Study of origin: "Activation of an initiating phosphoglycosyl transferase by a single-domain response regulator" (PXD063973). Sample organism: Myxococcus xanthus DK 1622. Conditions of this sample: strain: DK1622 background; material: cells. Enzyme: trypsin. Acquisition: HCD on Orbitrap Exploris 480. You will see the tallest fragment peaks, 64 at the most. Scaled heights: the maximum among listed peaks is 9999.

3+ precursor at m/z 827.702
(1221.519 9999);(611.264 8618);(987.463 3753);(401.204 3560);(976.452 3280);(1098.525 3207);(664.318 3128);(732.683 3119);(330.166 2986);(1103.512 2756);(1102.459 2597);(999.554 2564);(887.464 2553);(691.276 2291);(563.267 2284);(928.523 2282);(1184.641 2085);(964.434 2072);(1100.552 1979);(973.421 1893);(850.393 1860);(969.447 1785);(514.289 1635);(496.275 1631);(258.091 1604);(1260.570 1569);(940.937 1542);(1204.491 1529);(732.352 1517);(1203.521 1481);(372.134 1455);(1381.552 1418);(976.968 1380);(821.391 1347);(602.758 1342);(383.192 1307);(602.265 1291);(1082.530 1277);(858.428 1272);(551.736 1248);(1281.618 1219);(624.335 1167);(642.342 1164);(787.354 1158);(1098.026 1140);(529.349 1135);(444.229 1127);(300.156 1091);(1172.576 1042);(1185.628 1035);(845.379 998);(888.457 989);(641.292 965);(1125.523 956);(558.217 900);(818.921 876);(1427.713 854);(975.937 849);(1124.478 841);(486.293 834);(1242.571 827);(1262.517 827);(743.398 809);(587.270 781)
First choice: TLDALQTDELC[Carbamidomethyl]PC[Carbamidomethyl]NWTKGEET, high, 99%
PTMs: carbamidomethylation on C11 and carbamidomethylation on C13
Formula: C103H161N27O40S2
Monoisotopic mass: 2480.0836 Da
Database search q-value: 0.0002
Specificity: one end was not made by the enzyme
Peaks accounted for: C[Carbamidomethyl]P internal 258.091, LDA internal 300.156, b3 330.166, PC[Carbamidomethyl]N internal 372.134, b4-H2O 383.192, b4 401.204, a5 486.293, b5-H2O 496.275, b5 514.289, y5 563.267, y10-H2O^2 602.265, y10-NH3^2 602.758, y10^2 611.264, b6-H2O 624.335, b6 642.342, y6 664.318, y11^2 691.276, b7 743.398, PC[Carbamidomethyl]NWTK internal 787.354, y7 850.393, b8 858.428, y8 964.434, b9-H2O 969.447, b9 987.463, b10-H2O 1082.530, b10 1100.552, y9 1124.478, y10-H2O 1203.521, y10-NH3 1204.491, y10 1221.519, b11-H2O 1242.571, b11 1260.570, y11 1381.552